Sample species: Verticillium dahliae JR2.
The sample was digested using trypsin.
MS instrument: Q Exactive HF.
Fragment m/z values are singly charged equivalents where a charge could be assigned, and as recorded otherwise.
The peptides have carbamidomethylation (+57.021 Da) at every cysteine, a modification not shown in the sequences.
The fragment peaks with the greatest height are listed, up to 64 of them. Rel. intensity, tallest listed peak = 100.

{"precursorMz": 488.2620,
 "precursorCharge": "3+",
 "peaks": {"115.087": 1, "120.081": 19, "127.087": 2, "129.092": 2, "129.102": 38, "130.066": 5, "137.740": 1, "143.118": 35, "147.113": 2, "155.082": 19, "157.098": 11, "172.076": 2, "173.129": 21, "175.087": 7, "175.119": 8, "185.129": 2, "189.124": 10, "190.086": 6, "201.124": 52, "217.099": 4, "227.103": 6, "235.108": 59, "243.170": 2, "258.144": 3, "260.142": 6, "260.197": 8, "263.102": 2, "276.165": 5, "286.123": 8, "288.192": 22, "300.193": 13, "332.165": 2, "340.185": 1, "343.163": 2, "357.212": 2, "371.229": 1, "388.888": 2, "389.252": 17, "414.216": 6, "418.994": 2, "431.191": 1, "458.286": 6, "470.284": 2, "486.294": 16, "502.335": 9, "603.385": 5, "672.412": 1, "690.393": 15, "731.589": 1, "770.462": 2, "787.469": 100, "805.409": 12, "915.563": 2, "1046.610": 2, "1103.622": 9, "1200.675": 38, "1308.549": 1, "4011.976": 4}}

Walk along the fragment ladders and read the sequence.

The precursor appears at m/z 488.2620 with charge 3+; its neutral mass is 1461.764 Da.

y ions read from the C-terminal end; the starting point is water plus a proton (19.018):
y1 175.119: +156.101 = R
y2 276.165: +101.046 = T
y3 389.252: +113.087 = L/I
y4 502.335: +113.083 = L/I
y5 603.385: +101.050 = T
y7 787.469: +184.084 = a mass that would fit P + S
y8 915.563: +128.094 = K
y9 1046.610: +131.047 = M
y10 1103.622: +57.012 = G
y11 1200.675: +97.053 = P
From the end of the y ladder to the whole peptide (MH+): 262.10 = a mass that would fit D + F, or M + M

From these steps alone: [262.10 Da]PGMK[184.084 Da]TLLTR. Any L could be I.

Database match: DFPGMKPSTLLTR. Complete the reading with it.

Gap 262.10 -> DF (262.095)
Gap 184.084 -> PS (184.085)
The peptide's calculated mass is 1461.765 Da.

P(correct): 99%
Ions assigned:
120.081,immonium F
127.087,internal PG-CO
155.082,internal PG
175.119,y1
235.108,a2
260.142,internal MK
263.102,b2
276.165,y2
286.123,internal PGM
332.165,a3
389.252,y3
414.216,internal PGMK
458.286,y8 2+
502.335,y4
603.385,y5
672.412,y6-H2O
787.469,y7
915.563,y8
1046.610,y9
1103.622,y10
1200.675,y11